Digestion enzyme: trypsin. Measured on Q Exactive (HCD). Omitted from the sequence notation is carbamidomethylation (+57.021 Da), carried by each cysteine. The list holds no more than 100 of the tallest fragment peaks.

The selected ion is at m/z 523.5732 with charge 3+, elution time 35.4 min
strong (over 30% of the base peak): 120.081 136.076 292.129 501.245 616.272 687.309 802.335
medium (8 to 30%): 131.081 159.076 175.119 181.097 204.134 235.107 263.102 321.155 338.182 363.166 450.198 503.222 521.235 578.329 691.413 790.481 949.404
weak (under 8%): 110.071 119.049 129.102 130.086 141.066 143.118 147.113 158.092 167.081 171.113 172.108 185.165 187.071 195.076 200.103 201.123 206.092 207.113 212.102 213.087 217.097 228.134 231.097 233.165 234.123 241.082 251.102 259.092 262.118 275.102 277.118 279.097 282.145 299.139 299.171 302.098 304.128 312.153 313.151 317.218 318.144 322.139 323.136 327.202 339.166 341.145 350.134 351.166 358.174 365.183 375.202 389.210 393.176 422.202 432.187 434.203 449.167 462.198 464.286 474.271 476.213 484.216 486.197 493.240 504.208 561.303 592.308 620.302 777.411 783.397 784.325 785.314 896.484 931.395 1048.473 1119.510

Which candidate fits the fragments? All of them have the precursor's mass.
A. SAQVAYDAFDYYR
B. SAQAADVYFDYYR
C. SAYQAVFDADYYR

C (SAYQAVFDADYYR).

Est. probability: 0.99
What each peak is: 120.081 is immonium F | 136.076 is immonium Y | 501.245 is y3 | 687.309 is y5 | 802.335 is y6 | 616.272 is y4 | 292.129 is internal YQ | 949.404 is y7 | 263.102 is internal FD | 175.119 is y1 | 521.235 is b5 | 159.076 is b2 | 131.081 is a2 | 363.166 is internal AYQ | 338.182 is y2 | 321.155 is y2-NH3 | 235.107 is internal AY | 450.198 is b4 | 503.222 is b5-H2O | 322.139 is b3 | 302.098 is internal DAD | 187.071 is internal DA | 200.103 is internal QA | 158.092 is y1-NH3 | 504.208 is b5-NH3 | 620.302 is b6 | 493.240 is a5 | 143.118 is internal AV-CO | 432.187 is b4-H2O | 251.102 is internal DY-CO | 299.171 is internal QAV | 304.128 is b3-H2O | 931.395 is y7-H2O | 422.202 is a4 | 484.216 is y3-NH3 | 171.113 is internal AV | 141.066 is b2-H2O | 449.167 is internal FDAD | 784.325 is y6-H2O | 207.113 is internal AY-CO | 1119.510 is y9 | 434.203 is internal AYQA | 785.314 is y6-NH3 | 1048.473 is y8 | 279.097 is internal DY | 350.134 is internal ADY | 172.108 is internal QA-CO | 592.308 is a6